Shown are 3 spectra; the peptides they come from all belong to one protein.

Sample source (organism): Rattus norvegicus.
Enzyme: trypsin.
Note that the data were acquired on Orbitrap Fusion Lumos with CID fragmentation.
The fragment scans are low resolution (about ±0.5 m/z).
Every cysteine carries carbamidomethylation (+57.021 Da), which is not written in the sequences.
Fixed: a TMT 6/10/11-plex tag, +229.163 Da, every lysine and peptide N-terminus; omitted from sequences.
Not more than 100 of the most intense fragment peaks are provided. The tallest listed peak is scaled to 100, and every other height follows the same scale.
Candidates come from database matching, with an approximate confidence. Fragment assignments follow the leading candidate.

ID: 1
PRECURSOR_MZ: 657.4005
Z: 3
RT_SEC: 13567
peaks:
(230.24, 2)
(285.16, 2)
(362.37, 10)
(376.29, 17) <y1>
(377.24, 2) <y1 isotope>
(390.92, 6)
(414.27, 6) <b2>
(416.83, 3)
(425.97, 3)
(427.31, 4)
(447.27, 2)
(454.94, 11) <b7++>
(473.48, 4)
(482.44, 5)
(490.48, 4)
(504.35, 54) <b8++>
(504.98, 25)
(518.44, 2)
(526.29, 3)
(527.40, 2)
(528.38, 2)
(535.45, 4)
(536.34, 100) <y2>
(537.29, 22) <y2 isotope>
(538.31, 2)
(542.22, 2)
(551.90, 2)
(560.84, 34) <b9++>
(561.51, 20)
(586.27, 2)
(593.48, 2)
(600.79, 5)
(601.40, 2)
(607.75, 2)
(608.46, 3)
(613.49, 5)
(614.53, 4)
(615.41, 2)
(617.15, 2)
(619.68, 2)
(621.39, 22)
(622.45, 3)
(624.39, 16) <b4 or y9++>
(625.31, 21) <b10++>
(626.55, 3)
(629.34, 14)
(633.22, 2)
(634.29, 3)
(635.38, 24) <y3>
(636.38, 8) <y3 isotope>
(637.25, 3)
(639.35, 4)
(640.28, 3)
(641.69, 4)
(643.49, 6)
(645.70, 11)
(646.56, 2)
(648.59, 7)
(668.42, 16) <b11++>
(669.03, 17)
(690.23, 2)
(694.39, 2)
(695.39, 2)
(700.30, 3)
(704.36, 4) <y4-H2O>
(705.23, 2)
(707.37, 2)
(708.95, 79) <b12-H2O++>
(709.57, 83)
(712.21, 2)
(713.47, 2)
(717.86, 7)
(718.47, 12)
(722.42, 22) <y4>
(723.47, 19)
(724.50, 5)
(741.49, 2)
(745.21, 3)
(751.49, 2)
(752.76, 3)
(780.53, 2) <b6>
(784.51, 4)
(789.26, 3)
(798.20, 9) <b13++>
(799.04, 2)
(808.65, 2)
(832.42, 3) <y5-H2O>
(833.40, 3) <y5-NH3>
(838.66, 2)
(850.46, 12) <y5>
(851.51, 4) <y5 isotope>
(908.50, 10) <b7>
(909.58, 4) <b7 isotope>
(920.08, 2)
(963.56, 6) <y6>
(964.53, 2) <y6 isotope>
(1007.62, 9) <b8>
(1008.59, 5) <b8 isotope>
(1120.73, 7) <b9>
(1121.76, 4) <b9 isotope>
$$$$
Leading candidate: AIPIVGQVLQSVCK, probability 99%

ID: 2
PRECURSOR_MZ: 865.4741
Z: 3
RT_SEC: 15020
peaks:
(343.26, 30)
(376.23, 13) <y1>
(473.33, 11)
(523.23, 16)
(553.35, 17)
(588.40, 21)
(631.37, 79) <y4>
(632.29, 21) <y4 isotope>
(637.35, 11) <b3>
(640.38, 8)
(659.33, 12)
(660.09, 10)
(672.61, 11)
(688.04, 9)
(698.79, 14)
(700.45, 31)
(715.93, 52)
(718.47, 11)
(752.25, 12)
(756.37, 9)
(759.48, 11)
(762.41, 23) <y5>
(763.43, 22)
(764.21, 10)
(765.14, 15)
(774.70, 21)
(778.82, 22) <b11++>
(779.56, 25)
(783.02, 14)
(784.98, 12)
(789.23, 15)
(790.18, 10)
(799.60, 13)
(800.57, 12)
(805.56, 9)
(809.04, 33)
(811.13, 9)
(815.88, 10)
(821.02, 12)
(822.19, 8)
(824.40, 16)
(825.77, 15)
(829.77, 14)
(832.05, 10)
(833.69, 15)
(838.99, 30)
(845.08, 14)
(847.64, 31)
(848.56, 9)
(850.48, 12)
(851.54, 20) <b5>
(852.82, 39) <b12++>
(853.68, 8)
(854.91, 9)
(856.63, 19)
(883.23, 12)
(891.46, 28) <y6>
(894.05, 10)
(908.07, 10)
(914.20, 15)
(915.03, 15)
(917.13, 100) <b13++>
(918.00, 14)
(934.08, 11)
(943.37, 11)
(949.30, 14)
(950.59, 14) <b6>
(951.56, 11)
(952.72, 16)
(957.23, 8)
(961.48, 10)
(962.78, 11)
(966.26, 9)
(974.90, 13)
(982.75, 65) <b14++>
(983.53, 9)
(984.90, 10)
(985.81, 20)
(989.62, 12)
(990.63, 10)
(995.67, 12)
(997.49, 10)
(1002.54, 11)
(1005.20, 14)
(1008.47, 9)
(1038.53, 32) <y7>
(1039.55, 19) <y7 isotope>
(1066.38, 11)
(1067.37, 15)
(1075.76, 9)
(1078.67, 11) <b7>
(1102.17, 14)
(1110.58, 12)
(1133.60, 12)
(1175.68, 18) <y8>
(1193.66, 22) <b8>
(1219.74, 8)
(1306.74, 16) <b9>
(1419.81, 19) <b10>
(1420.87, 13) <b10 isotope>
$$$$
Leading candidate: YMLTIVQDILHFEMPASK, probability 99%

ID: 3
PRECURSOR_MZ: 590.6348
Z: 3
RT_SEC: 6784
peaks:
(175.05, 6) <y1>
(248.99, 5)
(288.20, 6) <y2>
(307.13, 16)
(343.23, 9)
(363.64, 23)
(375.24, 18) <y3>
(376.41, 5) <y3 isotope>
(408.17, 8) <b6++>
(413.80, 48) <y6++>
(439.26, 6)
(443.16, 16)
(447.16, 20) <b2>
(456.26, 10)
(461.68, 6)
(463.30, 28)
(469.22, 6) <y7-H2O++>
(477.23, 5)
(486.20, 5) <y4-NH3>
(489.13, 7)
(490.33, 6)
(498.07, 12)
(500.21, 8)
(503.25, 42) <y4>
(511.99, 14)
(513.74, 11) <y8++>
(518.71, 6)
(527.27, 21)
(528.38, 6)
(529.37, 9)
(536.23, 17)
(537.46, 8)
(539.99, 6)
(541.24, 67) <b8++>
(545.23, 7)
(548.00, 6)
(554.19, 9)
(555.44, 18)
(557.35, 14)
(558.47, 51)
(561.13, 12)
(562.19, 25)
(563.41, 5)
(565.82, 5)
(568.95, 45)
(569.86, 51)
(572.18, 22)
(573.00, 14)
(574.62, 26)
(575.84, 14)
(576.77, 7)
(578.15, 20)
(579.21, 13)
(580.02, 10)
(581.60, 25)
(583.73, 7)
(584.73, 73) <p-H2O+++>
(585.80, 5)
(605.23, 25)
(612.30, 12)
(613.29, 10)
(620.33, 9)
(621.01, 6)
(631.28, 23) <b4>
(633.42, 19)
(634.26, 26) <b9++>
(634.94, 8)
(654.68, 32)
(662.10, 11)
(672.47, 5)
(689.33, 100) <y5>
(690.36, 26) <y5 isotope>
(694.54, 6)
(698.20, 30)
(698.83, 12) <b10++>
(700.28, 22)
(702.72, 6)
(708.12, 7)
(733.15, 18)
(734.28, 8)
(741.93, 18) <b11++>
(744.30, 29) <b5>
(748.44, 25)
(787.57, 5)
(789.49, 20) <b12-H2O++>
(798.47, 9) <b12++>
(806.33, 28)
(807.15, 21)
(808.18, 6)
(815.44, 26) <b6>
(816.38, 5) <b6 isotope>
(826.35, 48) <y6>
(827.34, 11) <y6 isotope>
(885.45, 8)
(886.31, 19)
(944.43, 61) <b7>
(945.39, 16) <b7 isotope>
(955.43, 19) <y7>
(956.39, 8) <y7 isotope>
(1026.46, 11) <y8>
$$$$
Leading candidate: GCPSLAEHWQSIR, probability 99%

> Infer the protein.
Microsomal triglyceride transfer protein large subunit (Mttp, D4A1W8).

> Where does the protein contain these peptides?
AIPIVGQVLQSVCK (286-299), GCPSLAEHWQSIR (300-312), YMLTIVQDILHFEMPASK (574-591).

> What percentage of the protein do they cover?
45 of 896 residues covered (5%).